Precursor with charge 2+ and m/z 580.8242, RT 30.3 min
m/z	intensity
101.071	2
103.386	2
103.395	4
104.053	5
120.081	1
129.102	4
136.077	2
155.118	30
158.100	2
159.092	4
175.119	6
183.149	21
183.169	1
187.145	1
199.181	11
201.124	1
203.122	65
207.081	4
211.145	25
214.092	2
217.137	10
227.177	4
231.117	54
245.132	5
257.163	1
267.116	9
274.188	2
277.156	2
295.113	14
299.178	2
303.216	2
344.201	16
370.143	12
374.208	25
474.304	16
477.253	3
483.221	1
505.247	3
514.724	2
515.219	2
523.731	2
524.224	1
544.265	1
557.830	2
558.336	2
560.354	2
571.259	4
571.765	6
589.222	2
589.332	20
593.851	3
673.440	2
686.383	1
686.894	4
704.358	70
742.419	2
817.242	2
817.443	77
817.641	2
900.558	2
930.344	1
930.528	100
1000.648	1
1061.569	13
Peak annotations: 175.119: y1 | 274.188: y2 | 474.304: y4 | 589.332: y5 | 704.358: y6 | 817.443: y7 | 930.528: y8 | 1061.569: y9 | 231.117: b2 | 344.201: b3 | 257.163: y2-NH3 | 203.122: a2 | 199.181: internal-LI-CO | 201.124: internal-SI | 217.137: internal-ML-CO | 227.177: internal-LI | 245.132: internal-ML | 104.053: imm. M
Likeliest peptide: VMLIDDSIVR [almost certain]
Modified residues: none
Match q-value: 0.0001
Taxon: Methanococcus maripaludis
Order not shown by the fragments: S7-I8

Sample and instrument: Species in the dataset: Nitratidesulfovibrio vulgaris str. Hildenborough and Methanococcus maripaludis S2. Conditions of this sample: treatment: monoculture; material: whole cells; medium: CCMA medium, anaerobic, 37 °C; time: stationary phase. Proteins were subjected to digestion with trypsin. Spectra were acquired by HCD fragmentation; the instrument was Orbitrap Exploris 480.